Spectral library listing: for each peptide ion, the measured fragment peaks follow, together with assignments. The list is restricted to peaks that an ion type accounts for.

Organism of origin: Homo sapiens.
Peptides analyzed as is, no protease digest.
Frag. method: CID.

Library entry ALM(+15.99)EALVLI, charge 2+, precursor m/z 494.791
185.165	23	int LV-CO
213.160	159	int LV
245.186	360	y2
344.254	626	y3
457.337	162	y4
528.377	23	y5
532.244	162	b5
645.328	999	b6
657.421	20	y6
744.396	896	b7
857.480	924	b8
Confidence in the match: near certain